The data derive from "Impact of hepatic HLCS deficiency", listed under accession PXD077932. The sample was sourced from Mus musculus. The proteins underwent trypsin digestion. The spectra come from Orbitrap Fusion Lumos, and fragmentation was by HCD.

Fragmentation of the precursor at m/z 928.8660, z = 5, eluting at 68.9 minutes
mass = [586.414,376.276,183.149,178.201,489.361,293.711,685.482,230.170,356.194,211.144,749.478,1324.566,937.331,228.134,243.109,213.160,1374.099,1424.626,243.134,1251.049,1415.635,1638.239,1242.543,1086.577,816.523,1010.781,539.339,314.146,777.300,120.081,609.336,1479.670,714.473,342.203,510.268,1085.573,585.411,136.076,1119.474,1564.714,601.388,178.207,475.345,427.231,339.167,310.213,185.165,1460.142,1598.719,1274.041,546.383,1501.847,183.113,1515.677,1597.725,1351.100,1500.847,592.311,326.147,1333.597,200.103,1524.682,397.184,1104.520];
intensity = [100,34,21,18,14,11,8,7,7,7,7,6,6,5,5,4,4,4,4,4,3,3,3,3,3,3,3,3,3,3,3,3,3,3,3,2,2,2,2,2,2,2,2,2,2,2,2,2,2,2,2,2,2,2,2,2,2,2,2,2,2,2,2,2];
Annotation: y3 = 586.414, y1 = 376.276, int PI-CO = 183.149, y2 = 489.361, y3++ = 293.711, y4 = 685.482, cleaved tag = 230.170, b3 = 356.194, int PI = 211.144, b2 = 228.134, int NQ = 243.109, int IV = 213.160, int EI = 243.134, b10 isotope = 1086.577, y5 = 816.523, int NQA = 314.146, imm. F = 120.081, b6-H2O = 609.336, int VLE = 342.203, b5-H2O = 510.268, b10 = 1085.573, imm. Y = 136.076, b4 = 427.231, b3-NH3 = 339.167, int PIV = 310.213, int IV-CO = 185.165, int QA = 200.103
Best hit: LNQATVTSNRPGLFYGQC[+57.0215]SEIC[+57.0215]GSNHSFM[+15.9949]PIVLEMVPLK[+229.1629]
ID confidence: outside chance
Lower-ranked matches: LNQATVTSNRP[+15.9949]GLFYGQC[+57.0215]SEIC[+57.0215]GSNHSFMPIVLEMVPLK[+229.1629], outside chance
The site of the modification is ambiguous.